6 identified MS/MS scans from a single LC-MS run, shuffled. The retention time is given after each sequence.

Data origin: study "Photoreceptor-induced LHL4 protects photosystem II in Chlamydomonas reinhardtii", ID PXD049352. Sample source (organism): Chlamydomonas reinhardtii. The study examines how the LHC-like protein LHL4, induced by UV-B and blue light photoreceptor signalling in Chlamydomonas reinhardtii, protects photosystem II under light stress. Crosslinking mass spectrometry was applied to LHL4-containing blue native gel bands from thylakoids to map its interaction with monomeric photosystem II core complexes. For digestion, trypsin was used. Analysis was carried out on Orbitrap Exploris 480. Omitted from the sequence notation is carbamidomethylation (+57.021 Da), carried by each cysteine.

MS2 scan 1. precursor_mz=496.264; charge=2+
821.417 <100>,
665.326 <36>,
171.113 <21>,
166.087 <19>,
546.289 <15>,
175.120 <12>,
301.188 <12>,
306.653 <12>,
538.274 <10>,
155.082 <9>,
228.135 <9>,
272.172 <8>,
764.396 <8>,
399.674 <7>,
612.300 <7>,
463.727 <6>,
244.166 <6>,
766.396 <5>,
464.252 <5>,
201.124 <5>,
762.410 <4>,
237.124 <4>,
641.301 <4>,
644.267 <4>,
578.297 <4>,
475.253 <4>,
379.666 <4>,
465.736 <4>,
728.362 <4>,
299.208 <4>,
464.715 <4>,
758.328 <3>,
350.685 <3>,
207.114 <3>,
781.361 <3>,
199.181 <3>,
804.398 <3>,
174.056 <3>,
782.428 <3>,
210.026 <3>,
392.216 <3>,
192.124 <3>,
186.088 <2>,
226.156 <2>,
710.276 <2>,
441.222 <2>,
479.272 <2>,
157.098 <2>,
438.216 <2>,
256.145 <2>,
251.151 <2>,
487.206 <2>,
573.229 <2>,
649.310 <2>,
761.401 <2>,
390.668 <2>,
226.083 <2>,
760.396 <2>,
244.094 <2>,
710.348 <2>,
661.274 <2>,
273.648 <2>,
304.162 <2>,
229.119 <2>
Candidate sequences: {"AVGVSNYGPK": "firm, 99%"}
What each peak is:
821.417 <100> <y8>,
665.326 <36> <y6>,
171.113 <21> <b2>,
166.087 <19> <?>,
546.289 <15> <?>,
175.120 <12> <?>,
301.188 <12> <y3>,
306.653 <12> <?>,
538.274 <10> <?>,
155.082 <9> <int. GP>,
228.135 <9> <b3>,
272.172 <8> <?>,
764.396 <8> <y7>,
399.674 <7> <?>,
612.300 <7> <?>,
463.727 <6> <?>,
244.166 <6> <y2>,
766.396 <5> <?>,
464.252 <5> <y4>,
201.124 <5> <?>,
762.410 <4> <?>,
237.124 <4> <?>,
641.301 <4> <?>,
644.267 <4> <?>,
578.297 <4> <y5>,
475.253 <4> <?>,
379.666 <4> <?>,
465.736 <4> <?>,
728.362 <4> <?>,
299.208 <4> <?>,
464.715 <4> <?>,
758.328 <3> <?>,
350.685 <3> <?>,
207.114 <3> <?>,
781.361 <3> <?>,
199.181 <3> <?>,
804.398 <3> <y8-NH3>,
174.056 <3> <?>,
782.428 <3> <?>,
210.026 <3> <?>,
392.216 <3> <?>,
192.124 <3> <?>,
186.088 <2> <?>,
226.156 <2> <y2-H2O>,
710.276 <2> <?>,
441.222 <2> <?>,
479.272 <2> <?>,
157.098 <2> <int. VG>,
438.216 <2> <?>,
256.145 <2> <?>,
251.151 <2> <?>,
487.206 <2> <?>,
573.229 <2> <?>,
649.310 <2> <?>,
761.401 <2> <?>,
390.668 <2> <?>,
226.083 <2> <?>,
760.396 <2> <?>,
244.094 <2> <?>,
710.348 <2> <?>,
661.274 <2> <?>,
273.648 <2> <?>,
304.162 <2> <?>,
229.119 <2> <?>
Recorded at 29.9 min

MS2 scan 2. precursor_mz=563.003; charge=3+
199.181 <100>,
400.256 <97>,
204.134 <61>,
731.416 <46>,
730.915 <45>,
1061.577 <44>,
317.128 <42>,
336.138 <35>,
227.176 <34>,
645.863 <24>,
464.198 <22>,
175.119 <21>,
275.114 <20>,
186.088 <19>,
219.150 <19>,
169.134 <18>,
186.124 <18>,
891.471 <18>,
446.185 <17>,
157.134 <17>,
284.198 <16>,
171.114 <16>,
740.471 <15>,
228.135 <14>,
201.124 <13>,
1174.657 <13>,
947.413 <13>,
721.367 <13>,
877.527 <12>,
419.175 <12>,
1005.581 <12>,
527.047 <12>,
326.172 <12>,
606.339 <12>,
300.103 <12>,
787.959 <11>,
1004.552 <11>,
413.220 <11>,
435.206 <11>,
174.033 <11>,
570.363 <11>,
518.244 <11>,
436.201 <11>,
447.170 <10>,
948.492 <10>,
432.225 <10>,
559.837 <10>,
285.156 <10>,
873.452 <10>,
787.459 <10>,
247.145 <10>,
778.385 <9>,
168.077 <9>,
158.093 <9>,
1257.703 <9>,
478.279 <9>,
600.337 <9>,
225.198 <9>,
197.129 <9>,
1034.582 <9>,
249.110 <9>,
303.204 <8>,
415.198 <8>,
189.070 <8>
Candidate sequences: {"ILGLGDLGAHGLGIPVGK": "firm, 99%"}
What each peak is:
199.181 <100> <a2>,
400.256 <97> <y4>,
204.134 <61> <y2>,
731.416 <46> <y16 2+ isotope>,
730.915 <45> <y16 2+>,
1061.577 <44> <?>,
317.128 <42> <?>,
336.138 <35> <?>,
227.176 <34> <b2>,
645.863 <24> <y14 2+>,
464.198 <22> <?>,
175.119 <21> <?>,
275.114 <20> <?>,
186.088 <19> <?>,
219.150 <19> <?>,
169.134 <18> <int. PV-CO>,
186.124 <18> <y2-H2O>,
891.471 <18> <?>,
446.185 <17> <?>,
157.134 <17> <?>,
284.198 <16> <b3>,
171.114 <16> <int. LG>,
740.471 <15> <y8>,
228.135 <14> <int. GLG>,
201.124 <13> <?>,
1174.657 <13> <b13>,
947.413 <13> <?>,
721.367 <13> <?>,
877.527 <12> <y9>,
419.175 <12> <?>,
1005.581 <12> <y11>,
527.047 <12> <?>,
326.172 <12> <?>,
606.339 <12> <?>,
300.103 <12> <?>,
787.959 <11> <y17 2+ isotope>,
1004.552 <11> <b11>,
413.220 <11> <?>,
435.206 <11> <?>,
174.033 <11> <?>,
570.363 <11> <y6>,
518.244 <11> <?>,
436.201 <11> <?>,
447.170 <10> <?>,
948.492 <10> <?>,
432.225 <10> <?>,
559.837 <10> <y12 2+>,
285.156 <10> <?>,
873.452 <10> <?>,
787.459 <10> <y17 2+>,
247.145 <10> <?>,
778.385 <9> <?>,
168.077 <9> <?>,
158.093 <9> <?>,
1257.703 <9> <?>,
478.279 <9> <?>,
600.337 <9> <?>,
225.198 <9> <?>,
197.129 <9> <int. PV>,
1034.582 <9> <?>,
249.110 <9> <?>,
303.204 <8> <y3>,
415.198 <8> <?>,
189.070 <8> <?>
Recorded at 91.3 min

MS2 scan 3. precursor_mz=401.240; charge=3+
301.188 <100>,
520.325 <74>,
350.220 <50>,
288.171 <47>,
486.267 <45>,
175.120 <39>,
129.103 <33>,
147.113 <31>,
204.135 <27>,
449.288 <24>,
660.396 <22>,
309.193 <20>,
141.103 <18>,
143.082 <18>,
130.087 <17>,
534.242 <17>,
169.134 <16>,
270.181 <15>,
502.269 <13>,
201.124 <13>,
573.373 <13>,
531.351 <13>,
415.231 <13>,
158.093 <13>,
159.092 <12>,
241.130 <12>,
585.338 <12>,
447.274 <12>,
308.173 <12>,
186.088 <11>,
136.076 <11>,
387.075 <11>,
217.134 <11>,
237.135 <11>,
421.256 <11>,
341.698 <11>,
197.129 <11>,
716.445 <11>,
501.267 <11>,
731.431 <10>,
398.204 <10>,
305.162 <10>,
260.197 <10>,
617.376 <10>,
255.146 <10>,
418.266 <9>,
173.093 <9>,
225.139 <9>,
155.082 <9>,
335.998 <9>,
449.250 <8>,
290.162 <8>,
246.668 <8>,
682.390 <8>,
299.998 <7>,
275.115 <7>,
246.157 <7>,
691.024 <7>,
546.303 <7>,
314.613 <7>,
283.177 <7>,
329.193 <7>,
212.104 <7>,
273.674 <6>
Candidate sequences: {"VIHVAPVANPGK": "firm, 99%"}
What each peak is:
301.188 <100> <y3>,
520.325 <74> <b5>,
350.220 <50> <b3>,
288.171 <47> <?>,
486.267 <45> <y5>,
175.120 <39> <?>,
129.103 <33> <y1-H2O>,
147.113 <31> <y1>,
204.135 <27> <y2>,
449.288 <24> <b4>,
660.396 <22> <?>,
309.193 <20> <b6 2+>,
141.103 <18> <?>,
143.082 <18> <?>,
130.087 <17> <y1-NH3>,
534.242 <17> <?>,
169.134 <16> <int. PV-CO>,
270.181 <15> <?>,
502.269 <13> <?>,
201.124 <13> <?>,
573.373 <13> <?>,
531.351 <13> <?>,
415.231 <13> <y4>,
158.093 <13> <int. AN-CO>,
159.092 <12> <?>,
241.130 <12> <?>,
585.338 <12> <y6>,
447.274 <12> <?>,
308.173 <12> <int. HVA>,
186.088 <11> <int. AN>,
136.076 <11> <?>,
387.075 <11> <?>,
217.134 <11> <?>,
237.135 <11> <int. HV>,
421.256 <11> <int. IHVA>,
341.698 <11> <y7 2+>,
197.129 <11> <int. PV>,
716.445 <11> <b7>,
501.267 <11> <?>,
731.431 <10> <?>,
398.204 <10> <y4-NH3>,
305.162 <10> <?>,
260.197 <10> <?>,
617.376 <10> <b6>,
255.146 <10> <?>,
418.266 <9> <?>,
173.093 <9> <?>,
225.139 <9> <?>,
155.082 <9> <int. PG>,
335.998 <9> <?>,
449.250 <8> <?>,
290.162 <8> <?>,
246.668 <8> <?>,
682.390 <8> <y7>,
299.998 <7> <?>,
275.115 <7> <?>,
246.157 <7> <?>,
691.024 <7> <?>,
546.303 <7> <?>,
314.613 <7> <?>,
283.177 <7> <y3-H2O>,
329.193 <7> <?>,
212.104 <7> <int. NP>,
273.674 <6> <?>
Recorded at 34.6 min

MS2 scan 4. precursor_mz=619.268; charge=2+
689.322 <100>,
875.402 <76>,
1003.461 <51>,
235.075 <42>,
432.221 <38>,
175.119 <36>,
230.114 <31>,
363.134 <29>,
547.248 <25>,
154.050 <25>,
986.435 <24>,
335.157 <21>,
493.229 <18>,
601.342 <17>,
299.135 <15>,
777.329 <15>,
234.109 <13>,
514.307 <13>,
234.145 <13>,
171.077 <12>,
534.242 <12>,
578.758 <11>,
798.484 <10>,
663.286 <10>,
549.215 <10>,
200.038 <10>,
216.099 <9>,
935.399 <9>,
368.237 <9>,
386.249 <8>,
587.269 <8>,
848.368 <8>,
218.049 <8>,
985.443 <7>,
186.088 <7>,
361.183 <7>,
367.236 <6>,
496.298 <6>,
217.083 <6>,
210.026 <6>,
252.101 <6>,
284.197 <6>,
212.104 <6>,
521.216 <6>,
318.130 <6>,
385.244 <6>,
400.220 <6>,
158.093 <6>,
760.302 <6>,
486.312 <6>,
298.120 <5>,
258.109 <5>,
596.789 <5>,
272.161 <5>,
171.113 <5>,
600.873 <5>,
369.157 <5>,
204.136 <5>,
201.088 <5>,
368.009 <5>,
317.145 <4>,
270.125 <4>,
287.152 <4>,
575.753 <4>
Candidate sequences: {"SM[Oxidation]QWAADAADR": "firm, 99%"}
What each peak is:
689.322 <100> <y7>,
875.402 <76> <y8>,
1003.461 <51> <y9>,
235.075 <42> <b2>,
432.221 <38> <y4>,
175.119 <36> <y1>,
230.114 <31> <?>,
363.134 <29> <b3>,
547.248 <25> <y5>,
154.050 <25> <?>,
986.435 <24> <y9-NH3>,
335.157 <21> <?>,
493.229 <18> <y9-H2O 2+>,
601.342 <17> <?>,
299.135 <15> <b3-CH4SO>,
777.329 <15> <?>,
234.109 <13> <?>,
514.307 <13> <?>,
234.145 <13> <?>,
171.077 <12> <b2-CH4SO>,
534.242 <12> <?>,
578.758 <11> <?>,
798.484 <10> <?>,
663.286 <10> <?>,
549.215 <10> <b4>,
200.038 <10> <?>,
216.099 <9> <?>,
935.399 <9> <?>,
368.237 <9> <?>,
386.249 <8> <?>,
587.269 <8> <prec-CH4SO 2+>,
848.368 <8> <?>,
218.049 <8> <?>,
985.443 <7> <y9-H2O>,
186.088 <7> <?>,
361.183 <7> <y3>,
367.236 <6> <?>,
496.298 <6> <?>,
217.083 <6> <?>,
210.026 <6> <?>,
252.101 <6> <?>,
284.197 <6> <?>,
212.104 <6> <?>,
521.216 <6> <a4>,
318.130 <6> <?>,
385.244 <6> <?>,
400.220 <6> <?>,
158.093 <6> <y1-NH3>,
760.302 <6> <?>,
486.312 <6> <?>,
298.120 <5> <?>,
258.109 <5> <int. AAD>,
596.789 <5> <?>,
272.161 <5> <?>,
171.113 <5> <?>,
600.873 <5> <?>,
369.157 <5> <?>,
204.136 <5> <?>,
201.088 <5> <?>,
368.009 <5> <?>,
317.145 <4> <?>,
270.125 <4> <?>,
287.152 <4> <?>,
575.753 <4> <y10 2+>
Recorded at 31.9 min

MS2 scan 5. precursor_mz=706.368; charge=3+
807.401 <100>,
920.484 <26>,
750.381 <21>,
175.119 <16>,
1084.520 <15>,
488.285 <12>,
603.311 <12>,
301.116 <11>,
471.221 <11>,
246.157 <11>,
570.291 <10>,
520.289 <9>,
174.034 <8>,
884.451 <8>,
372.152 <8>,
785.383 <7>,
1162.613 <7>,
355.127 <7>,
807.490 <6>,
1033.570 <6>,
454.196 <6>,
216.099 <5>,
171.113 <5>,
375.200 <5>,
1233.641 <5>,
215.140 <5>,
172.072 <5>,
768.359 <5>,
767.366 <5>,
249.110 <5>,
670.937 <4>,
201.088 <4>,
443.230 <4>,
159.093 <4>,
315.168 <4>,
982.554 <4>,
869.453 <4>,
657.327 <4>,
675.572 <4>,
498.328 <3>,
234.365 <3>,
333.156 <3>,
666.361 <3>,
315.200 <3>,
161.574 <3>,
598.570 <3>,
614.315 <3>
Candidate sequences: {"NGEAVVSQVAELLGFDLEAR": "firm, 99%"}
What each peak is:
807.401 <100> <y7>,
920.484 <26> <y8>,
750.381 <21> <y6>,
175.119 <16> <y1>,
1084.520 <15> <b11>,
488.285 <12> <y4>,
603.311 <12> <y5>,
301.116 <11> <b3>,
471.221 <11> <b5>,
246.157 <11> <y2>,
570.291 <10> <b6>,
520.289 <9> <?>,
174.034 <8> <?>,
884.451 <8> <b9>,
372.152 <8> <b4>,
785.383 <7> <b8>,
1162.613 <7> <y10>,
355.127 <7> <b4-NH3>,
807.490 <6> <?>,
1033.570 <6> <y9>,
454.196 <6> <b5-NH3>,
216.099 <5> <int. SQ>,
171.113 <5> <int. AV>,
375.200 <5> <y3>,
1233.641 <5> <y11>,
215.140 <5> <?>,
172.072 <5> <b2>,
768.359 <5> <b8-NH3>,
767.366 <5> <b8-H2O>,
249.110 <5> <?>,
670.937 <4> <?>,
201.088 <4> <int. EA>,
443.230 <4> <?>,
159.093 <4> <?>,
315.168 <4> <int. VSQ>,
982.554 <4> <?>,
869.453 <4> <?>,
657.327 <4> <b7>,
675.572 <4> <?>,
498.328 <3> <?>,
234.365 <3> <?>,
333.156 <3> <?>,
666.361 <3> <?>,
315.200 <3> <?>,
161.574 <3> <?>,
598.570 <3> <?>,
614.315 <3> <?>
Recorded at 116.5 min

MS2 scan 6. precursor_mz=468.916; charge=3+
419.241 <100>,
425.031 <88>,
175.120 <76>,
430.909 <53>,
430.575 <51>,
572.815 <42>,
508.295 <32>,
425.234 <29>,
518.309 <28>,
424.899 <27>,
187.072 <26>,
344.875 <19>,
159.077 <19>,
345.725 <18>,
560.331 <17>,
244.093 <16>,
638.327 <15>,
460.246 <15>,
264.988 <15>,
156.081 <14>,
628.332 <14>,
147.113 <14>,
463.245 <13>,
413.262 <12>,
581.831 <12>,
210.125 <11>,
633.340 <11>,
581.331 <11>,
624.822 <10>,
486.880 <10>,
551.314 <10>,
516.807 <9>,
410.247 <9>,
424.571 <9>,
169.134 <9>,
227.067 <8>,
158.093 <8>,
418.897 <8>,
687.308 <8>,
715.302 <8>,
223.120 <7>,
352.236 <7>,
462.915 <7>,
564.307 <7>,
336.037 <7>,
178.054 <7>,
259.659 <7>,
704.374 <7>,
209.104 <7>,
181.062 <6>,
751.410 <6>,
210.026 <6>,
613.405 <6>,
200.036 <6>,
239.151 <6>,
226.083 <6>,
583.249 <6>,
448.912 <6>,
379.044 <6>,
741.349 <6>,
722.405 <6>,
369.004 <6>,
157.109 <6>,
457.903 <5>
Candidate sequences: {"DQEGRELFVRR": "firm, 99%"}
What each peak is:
419.241 <100> <?>,
425.031 <88> <?>,
175.120 <76> <y1>,
430.909 <53> <y10 3+ isotope>,
430.575 <51> <y10 3+>,
572.815 <42> <y9-NH3 2+>,
508.295 <32> <y8-NH3 2+>,
425.234 <29> <?>,
518.309 <28> <?>,
424.899 <27> <?>,
187.072 <26> <?>,
344.875 <19> <y8 3+>,
159.077 <19> <?>,
345.725 <18> <y5 2+>,
560.331 <17> <y4-NH3>,
244.093 <16> <b2>,
638.327 <15> <?>,
460.246 <15> <?>,
264.988 <15> <?>,
156.081 <14> <?>,
628.332 <14> <?>,
147.113 <14> <?>,
463.245 <13> <prec-NH3 3+>,
413.262 <12> <y3-NH3>,
581.831 <12> <y9 2+ isotope>,
210.125 <11> <?>,
633.340 <11> <?>,
581.331 <11> <y9 2+>,
624.822 <10> <?>,
486.880 <10> <?>,
551.314 <10> <?>,
516.807 <9> <y8 2+>,
410.247 <9> <y6 2+>,
424.571 <9> <?>,
169.134 <9> <?>,
227.067 <8> <b2-NH3>,
158.093 <8> <y1-NH3>,
418.897 <8> <?>,
687.308 <8> <a6>,
715.302 <8> <b6>,
223.120 <7> <?>,
352.236 <7> <?>,
462.915 <7> <prec-H2O 3+>,
564.307 <7> <?>,
336.037 <7> <?>,
178.054 <7> <?>,
259.659 <7> <?>,
704.374 <7> <?>,
209.104 <7> <?>,
181.062 <6> <?>,
751.410 <6> <?>,
210.026 <6> <?>,
613.405 <6> <?>,
200.036 <6> <?>,
239.151 <6> <?>,
226.083 <6> <b2-H2O>,
583.249 <6> <?>,
448.912 <6> <?>,
379.044 <6> <?>,
741.349 <6> <?>,
722.405 <6> <?>,
369.004 <6> <?>,
157.109 <6> <y1-H2O>,
457.903 <5> <?>
Recorded at 33.4 min